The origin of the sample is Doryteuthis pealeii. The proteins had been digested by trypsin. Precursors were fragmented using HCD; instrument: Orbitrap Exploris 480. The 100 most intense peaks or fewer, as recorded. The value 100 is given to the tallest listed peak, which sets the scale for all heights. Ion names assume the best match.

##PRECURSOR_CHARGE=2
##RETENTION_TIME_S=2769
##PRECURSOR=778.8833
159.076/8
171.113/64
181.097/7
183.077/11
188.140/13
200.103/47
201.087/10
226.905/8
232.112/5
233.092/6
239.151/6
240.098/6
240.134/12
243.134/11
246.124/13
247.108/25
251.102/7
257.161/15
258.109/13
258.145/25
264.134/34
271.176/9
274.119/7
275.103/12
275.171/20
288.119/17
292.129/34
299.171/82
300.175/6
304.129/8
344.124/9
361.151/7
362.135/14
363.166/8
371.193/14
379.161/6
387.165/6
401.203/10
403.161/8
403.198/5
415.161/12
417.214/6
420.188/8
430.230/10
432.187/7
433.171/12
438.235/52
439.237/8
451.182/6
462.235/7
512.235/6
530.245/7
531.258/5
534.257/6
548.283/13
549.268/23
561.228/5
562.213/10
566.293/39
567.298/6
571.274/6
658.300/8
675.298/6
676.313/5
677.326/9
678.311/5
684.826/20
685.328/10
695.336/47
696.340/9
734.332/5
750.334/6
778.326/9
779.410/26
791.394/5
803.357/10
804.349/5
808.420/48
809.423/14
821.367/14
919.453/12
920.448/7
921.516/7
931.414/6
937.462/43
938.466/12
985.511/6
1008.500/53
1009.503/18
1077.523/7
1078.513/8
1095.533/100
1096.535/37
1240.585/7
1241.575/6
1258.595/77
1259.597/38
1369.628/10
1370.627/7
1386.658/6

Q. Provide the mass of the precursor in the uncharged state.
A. 1555.752 Da, obtained as 2 × (m/z − 1.00728).

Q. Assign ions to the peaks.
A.
159.076	internal SA
171.113	b2
200.103	internal AQ
201.087	internal AQ(+0.98)
233.092	internal YS-H2O
240.098	internal EQ-H2O
243.134	internal Q(+0.98)L
251.102	internal YS
257.161	y2-H2O
258.109	internal EQ
258.145	y2-NH3
264.134	internal QY-CO
271.176	a3
275.171	y2
288.119	internal SAQ(+0.98)
292.129	internal QY
299.171	b3
300.175	b3 isotope
361.151	internal QYS-H2O
363.166	internal AQY
371.193	internal LEQ
379.161	internal QYS
401.203	internal SAQ(+0.98)L
420.188	internal QYQ
438.235	y3
439.237	y3 isotope
451.182	internal YSAQ(+0.98)
462.235	b4
531.258	b5-H2O
534.257	internal LEQY
548.283	y4-H2O
549.268	b5
566.293	y4
567.298	y4 isotope
677.326	y5-H2O
678.311	y5-NH3
684.826	y11-H2O 2+
685.328	y11-H2O 2+ isotope
695.336	y5
696.340	y5 isotope
791.394	y6-NH3
808.420	y6
809.423	y6 isotope
919.453	y7-H2O
937.462	y7
938.466	y7 isotope
1008.500	y8
1009.503	y8 isotope
1077.523	y9-H2O
1078.513	y9-NH3
1095.533	y9
1096.535	y9 isotope
1240.585	y10-H2O
1258.595	y10
1259.597	y10 isotope
1369.628	y11-NH3
1370.627	y11-NH3 isotope
1386.658	y11

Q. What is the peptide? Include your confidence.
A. VAQYSAQ(+0.98)LEQYQK [0.99]

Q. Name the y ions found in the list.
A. y2, y3, y4, y5, y6, y7, y8, y9, y10 and y11.

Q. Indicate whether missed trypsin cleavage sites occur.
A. Count: 0.